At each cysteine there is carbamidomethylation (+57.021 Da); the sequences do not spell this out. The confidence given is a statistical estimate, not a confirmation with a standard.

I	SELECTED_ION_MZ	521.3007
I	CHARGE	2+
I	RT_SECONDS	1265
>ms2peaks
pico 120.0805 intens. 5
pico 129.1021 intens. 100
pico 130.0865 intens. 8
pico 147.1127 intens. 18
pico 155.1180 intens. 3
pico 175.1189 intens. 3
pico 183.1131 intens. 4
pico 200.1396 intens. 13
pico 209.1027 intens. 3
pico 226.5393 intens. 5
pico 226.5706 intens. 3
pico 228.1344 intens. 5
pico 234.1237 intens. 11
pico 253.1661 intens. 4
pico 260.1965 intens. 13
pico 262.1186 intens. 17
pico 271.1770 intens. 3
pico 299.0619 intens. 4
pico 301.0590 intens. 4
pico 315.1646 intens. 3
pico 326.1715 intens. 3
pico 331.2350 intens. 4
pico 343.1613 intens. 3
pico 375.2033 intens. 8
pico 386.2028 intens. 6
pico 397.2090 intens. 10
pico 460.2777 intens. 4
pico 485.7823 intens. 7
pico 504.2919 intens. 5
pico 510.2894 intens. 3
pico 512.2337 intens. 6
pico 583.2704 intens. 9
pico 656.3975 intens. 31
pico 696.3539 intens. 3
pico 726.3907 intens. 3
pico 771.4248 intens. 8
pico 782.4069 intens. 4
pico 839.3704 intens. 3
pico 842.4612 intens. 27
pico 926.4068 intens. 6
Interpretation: AKADPVEAIK, probability 99%
PTMs: none
Precursor error: +0.2 ppm
Matched intensity: 71%
Cleavages seen: 8 of 9
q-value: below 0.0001
Protein: Large ribosomal subunit protein uL10 (rplJ, H9UF11)
Residues: 91-100
Species: Fervidobacterium pennivorans
Neutral mass: 1040.587 Da
Cleavage: one end was not made by the enzyme
Fragment assignments:
y1-H2O 129.1021
y1-NH3 130.0865
y1 147.1127
b2-NH3 183.1131
b2 200.1396
b3-H2O 253.1661
y2 260.1965
b3 271.1770
int. KAD 315.1646
int. PVE 326.1715
y3 331.2350
b4 386.2028
int. PVEA 397.2090
y4 460.2777
y9++ 485.7823
int. PVEAI 510.2894
y6 656.3975
y7 771.4248
b8 782.4069
y8 842.4612

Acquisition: Species of origin: Fervidobacterium pennivorans DSM 9078. The digestion used trypsin. Acquisition instrument: Orbitrap Exploris 480.